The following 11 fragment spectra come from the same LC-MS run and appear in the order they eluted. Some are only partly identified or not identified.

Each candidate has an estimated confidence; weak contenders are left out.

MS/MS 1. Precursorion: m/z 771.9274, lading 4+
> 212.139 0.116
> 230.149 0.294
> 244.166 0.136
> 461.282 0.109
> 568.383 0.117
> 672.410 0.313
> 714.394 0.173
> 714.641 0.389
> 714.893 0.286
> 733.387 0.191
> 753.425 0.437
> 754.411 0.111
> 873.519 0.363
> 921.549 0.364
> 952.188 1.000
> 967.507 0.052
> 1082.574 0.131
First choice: TKPEQEKPAKTAEAGKPAQATPQQPVKPK picked at isotope +1 - tentative, 60%
Peak annotations:
212.14: b2-18
230.15: b2
244.17: y2
461.28: y8(2+)
568.38: y5
714.39: y27(4+)
714.64: y27(4+) 13C
714.89: y27(4+) 13C2
921.55: y8
952.19: y27(3+)

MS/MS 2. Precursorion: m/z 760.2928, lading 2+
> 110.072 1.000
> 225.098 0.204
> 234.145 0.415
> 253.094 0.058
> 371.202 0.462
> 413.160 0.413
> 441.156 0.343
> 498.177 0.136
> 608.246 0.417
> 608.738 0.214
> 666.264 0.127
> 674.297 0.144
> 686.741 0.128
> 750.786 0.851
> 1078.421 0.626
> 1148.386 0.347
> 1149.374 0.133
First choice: GMDHGSMEGMDHSK picked at isotope +1 - firm, 99%
Cleavages seen: 7 of 13
Peak annotations:
110.07: H immonium
225.10: internal HS
234.15: y2
253.09: internal DH
371.20: y3
413.16: a4
441.16: b4
498.18: b5
608.25: y11(2+)
674.30: y6
686.74: b13(2+)
750.79: parent-18(2+)
1078.42: y10
1148.39: b11

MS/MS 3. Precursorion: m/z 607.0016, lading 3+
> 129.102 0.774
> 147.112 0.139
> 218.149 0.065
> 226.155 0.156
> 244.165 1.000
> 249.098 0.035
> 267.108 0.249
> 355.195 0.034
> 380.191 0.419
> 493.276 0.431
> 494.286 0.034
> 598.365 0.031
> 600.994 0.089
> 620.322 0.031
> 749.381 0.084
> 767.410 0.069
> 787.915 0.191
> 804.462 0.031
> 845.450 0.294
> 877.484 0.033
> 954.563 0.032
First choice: KGVTVGYVHKNYVEPK picked at isotope +1 - good, 90%
Cleavages seen: 7 of 15
Peak annotations:
129.10: y1-18
147.11: y1
226.16: y2-18
244.17: y2
355.20: y3-18
600.99: parent-17(3+)
749.38: y6
767.41: y13(2+)
787.92: b14(2+)
804.46: b8
845.45: y15(2+)
877.48: y7

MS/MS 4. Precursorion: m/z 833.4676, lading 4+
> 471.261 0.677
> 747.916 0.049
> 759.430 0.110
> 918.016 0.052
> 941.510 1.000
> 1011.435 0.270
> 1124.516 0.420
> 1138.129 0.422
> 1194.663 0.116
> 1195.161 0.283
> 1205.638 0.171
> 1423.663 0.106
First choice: ALVIDIRPAKEYSAGHIVGAVNIPQDKLANR picked at isotope +2 - tentative, 60%
Peak annotations:
471.26: y8(2+)
747.92: y14(2+)
918.02: b17(2+)
941.51: y8
1138.13: b22(2+)
1194.66: b23(2+)
1195.16: b23(2+) 13C

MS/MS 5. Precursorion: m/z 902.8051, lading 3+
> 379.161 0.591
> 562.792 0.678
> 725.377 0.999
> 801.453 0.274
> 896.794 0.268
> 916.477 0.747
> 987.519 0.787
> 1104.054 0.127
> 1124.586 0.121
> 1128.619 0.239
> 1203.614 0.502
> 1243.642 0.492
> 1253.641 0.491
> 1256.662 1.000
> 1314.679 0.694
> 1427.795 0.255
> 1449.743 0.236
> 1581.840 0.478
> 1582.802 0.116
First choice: VTVSLADERWVPVEHADSNAGLLAR picked at isotope +1 - good, 90%
Cleavages seen: 7 of 24
Peak annotations:
562.79: y11(2+)
725.38: y14(2+)
801.45: y8
896.79: parent-17(3+)
916.48: y9
987.52: y10
1124.59: y11
1203.61: y22(2+)
1253.64: y12
1256.66: b11
1449.74: y14
1581.84: b14

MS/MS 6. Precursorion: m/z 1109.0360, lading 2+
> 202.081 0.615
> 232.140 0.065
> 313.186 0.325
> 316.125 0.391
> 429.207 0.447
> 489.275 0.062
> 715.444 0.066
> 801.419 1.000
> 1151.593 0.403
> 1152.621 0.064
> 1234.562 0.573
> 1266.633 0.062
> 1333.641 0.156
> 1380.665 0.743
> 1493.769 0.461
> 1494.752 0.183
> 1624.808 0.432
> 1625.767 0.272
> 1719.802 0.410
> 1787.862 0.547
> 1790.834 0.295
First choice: NSNIYMINDGTYDLLKEGR picked at isotope +1 - firm, 99%
Cleavages seen: 11 of 18
Peak annotations:
202.08: b2
232.14: y2
316.13: b3
429.21: b4
489.28: y4
715.44: y6
1151.59: y10
1266.63: y11
1380.67: y12
1493.77: y13
1624.81: y14
1787.86: y15

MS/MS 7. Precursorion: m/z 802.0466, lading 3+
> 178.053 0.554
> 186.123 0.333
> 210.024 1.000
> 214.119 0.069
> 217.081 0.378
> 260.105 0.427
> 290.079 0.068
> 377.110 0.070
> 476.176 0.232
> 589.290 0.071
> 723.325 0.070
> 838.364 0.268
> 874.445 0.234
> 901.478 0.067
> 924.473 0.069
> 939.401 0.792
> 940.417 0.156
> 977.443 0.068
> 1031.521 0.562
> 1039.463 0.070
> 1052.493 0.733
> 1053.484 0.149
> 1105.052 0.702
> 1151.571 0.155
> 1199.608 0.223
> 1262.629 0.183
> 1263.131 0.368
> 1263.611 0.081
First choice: NVNKWYGDFQVLTDC(+57.02)STEVK picked at isotope +1 - good, 85%
Cleavages seen: 7 of 19
Peak annotations:
186.12: a2
214.12: b2
377.11: internal TDC(+57.02)
723.33: y6
838.36: y7
939.40: y8
977.44: b8
1052.49: y9
1151.57: y10

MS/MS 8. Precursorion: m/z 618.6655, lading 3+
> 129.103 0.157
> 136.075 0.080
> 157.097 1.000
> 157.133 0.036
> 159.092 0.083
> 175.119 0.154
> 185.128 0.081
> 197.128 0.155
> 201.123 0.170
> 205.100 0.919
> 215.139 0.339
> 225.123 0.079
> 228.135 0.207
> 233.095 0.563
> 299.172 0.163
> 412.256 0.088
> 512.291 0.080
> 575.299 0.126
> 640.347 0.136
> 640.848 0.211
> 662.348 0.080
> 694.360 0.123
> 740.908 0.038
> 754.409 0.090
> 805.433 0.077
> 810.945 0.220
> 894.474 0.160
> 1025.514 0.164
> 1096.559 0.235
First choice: TMLAINLAMSIAHHTTK picked at isotope +1 - good, 90%
Cleavages seen: 7 of 16
Peak annotations:
129.10: y1-18
157.13: internal LA-28
185.13: internal LA
201.12: internal SI
205.10: a2
228.14: internal IN
233.10: b2
299.17: internal AIN
412.26: internal LAIN
512.29: b5-18
662.35: y12(2+)
694.36: y6
754.41: y14(2+)
810.95: y15(2+)
894.47: y8
1025.51: y9
1096.56: y10

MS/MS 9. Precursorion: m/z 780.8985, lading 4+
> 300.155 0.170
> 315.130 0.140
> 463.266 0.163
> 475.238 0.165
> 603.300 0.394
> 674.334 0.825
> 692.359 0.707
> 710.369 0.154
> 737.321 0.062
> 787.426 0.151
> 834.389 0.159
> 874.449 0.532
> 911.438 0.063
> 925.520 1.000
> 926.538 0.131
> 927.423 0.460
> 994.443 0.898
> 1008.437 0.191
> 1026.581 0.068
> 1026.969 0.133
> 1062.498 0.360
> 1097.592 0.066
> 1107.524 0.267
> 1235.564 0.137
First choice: LDALVC(+57.02)NAAIANPHNQTLESLSLAQWNR picked at isotope +1 - tentative, 55%
Peak annotations:
300.16: b3
475.24: y3
603.30: y4
674.33: y5
787.43: y6
874.45: y7
911.44: b9-17

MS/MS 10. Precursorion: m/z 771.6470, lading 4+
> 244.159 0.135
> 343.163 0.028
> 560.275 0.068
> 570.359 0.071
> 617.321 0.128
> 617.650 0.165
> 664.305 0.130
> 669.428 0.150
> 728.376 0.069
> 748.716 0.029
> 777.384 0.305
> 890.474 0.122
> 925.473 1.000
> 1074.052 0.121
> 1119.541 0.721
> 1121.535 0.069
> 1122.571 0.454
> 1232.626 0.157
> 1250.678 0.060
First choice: NRTYELLNDIPGVSC(+57.02)VKPMGALYAFPR picked at isotope +2 - good, 90%
Cleavages seen: 7 of 26
Peak annotations:
343.16: internal LND
560.28: b9(2+)
617.32: y17(3+)
617.65: y17(3+) 13C
664.31: b5
777.38: b6
890.47: b7
925.47: y17(2+)
1119.54: b9
1122.57: y10
1232.63: b10
1250.68: y11

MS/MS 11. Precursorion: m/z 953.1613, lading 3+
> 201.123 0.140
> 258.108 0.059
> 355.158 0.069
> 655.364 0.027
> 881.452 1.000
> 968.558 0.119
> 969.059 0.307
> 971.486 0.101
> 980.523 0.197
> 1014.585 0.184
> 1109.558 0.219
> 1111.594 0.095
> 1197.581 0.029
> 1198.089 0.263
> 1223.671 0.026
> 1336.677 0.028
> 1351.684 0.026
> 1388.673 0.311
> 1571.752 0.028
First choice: QPPHLIIDVN(+0.98)GVGYELEVPMTTLYR picked at isotope +2 - good, 85%
Cleavages seen: 6 of 24
Peak annotations:
881.45: y7
971.49: y17(2+)
980.52: y8
1109.56: y9
1111.59: b10-17
1351.68: y11
1571.75: y13

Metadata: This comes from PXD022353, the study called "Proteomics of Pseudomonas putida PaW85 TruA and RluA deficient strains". The biological source of the sample is Pseudomonas putida KT2440. Recorded for this sample: strain: PaW85 (KT2440 isogenic); material: whole cells; genotype: rluA deletion; medium: M9 glucose + casamino acids; time: mid-log phase. Digested with trypsin. Instrument | LTQ Orbitrap XL.